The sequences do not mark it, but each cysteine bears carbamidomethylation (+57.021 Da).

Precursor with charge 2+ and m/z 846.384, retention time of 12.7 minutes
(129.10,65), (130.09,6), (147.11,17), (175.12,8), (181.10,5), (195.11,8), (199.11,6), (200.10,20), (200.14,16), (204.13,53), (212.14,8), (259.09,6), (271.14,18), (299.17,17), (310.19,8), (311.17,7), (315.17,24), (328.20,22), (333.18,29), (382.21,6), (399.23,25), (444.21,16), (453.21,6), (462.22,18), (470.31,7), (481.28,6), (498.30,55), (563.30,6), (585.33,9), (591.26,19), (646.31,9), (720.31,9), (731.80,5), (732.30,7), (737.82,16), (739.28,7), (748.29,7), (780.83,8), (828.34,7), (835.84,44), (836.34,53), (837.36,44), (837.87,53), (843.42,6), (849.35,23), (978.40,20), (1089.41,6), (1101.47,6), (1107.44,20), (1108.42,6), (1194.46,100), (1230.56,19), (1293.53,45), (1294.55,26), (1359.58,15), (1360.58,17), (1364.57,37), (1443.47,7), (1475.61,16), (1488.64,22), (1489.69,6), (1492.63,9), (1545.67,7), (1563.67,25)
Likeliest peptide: KAQAVSEEEEEEEGK (0.99)
Taxon: Homo sapiens
Precursor neutral mass: 1690.753 Da
Residues whose order the peaks leave open: none
Marked peaks: 1194.46 y10, 129.10 y1-H2O, 498.30 b5, 204.13 y2, 837.87 parent-NH3^2, 1293.53 y11, 1364.57 y12, 333.18 y3, 1563.67 y14, 399.23 b4, 315.17 y3-H2O, 849.35 y7, 1488.64 b13, 328.20 b3, 200.10 int. AQ, 978.40 y8, 1107.44 y9, 591.26 y5, 1230.56 b11, 271.14 int. AQA, 462.22 y4, 299.17 int. QAV, 1360.58 b12 iso1, 147.11 y1, 444.21 y4-H2O, 200.14 b2, 1475.61 y13-NH3, 737.82 y13-H2O^2, 1359.58 b12, 720.31 y6, 585.33 b6, 1492.63 y13, 310.19 b3-H2O, 311.17 b3-NH3, 1545.67 b14, 470.31 a5, 481.28 b5-NH3, 130.09 y1-NH3, 259.09 int. EE, 1089.41 y9-H2O, 843.42 b8, 382.21 b4-NH3

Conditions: The sample was sourced from Homo sapiens. Experimental condition: strain: K562; treatment: none (nuclear proteome); extract: nuclear extract, FASP digest; method: label-free, SAX fractionation; fraction: SAX pH 3. The proteins had been digested by trypsin. Frag. method: HCD.